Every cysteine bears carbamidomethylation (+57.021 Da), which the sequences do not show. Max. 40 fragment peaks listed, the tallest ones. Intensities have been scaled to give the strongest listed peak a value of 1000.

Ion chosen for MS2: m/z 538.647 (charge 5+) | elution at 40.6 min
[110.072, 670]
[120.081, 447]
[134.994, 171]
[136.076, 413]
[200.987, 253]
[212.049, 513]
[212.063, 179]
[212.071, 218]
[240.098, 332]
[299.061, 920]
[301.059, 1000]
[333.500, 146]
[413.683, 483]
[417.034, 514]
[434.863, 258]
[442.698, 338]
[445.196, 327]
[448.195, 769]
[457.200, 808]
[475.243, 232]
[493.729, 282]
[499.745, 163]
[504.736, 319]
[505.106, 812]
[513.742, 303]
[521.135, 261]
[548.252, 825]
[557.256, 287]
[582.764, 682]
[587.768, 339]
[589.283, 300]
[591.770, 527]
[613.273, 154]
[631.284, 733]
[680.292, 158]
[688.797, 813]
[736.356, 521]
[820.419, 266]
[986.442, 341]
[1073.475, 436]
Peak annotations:
* 110.07 = imm(H)
* 120.08 = imm(F)
* 136.08 = imm(Y)
* 413.68 = b7(2+)
* 448.20 = b8-H2O(2+)
* 457.20 = b8(2+)
* 475.24 = y3
* 493.73 = y7(2+)
* 504.74 = b9-H2O(2+)
* 513.74 = b9(2+)
* 548.25 = b10-H2O(2+)
* 557.26 = b10(2+)
* 587.77 = y9(2+)
* 589.28 = y4
* 591.77 = b11-H2O(2+)
* 631.28 = y10(2+)
* 680.29 = y11-NH3(2+)
* 688.80 = y11(2+)
* 736.36 = y5
* 986.44 = y7
* 1073.48 = y8
Possible sequences:
  HHLHDADSISSIDSTSSYFNHYR, probability 99%
Elemental formula: C116H165N35O40
Theoretical neutral mass: 2688.1953 Da
Explained intensity: 57%
Organism: Homo sapiens
Neutral mass: 2688.199 Da

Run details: Sample source (organism): Homo sapiens. The sample: strain: U2OS; material: cells; method: Q Exactive HF; fraction: F4. The digestion used trypsin. The spectra were recorded with HCD fragmentation.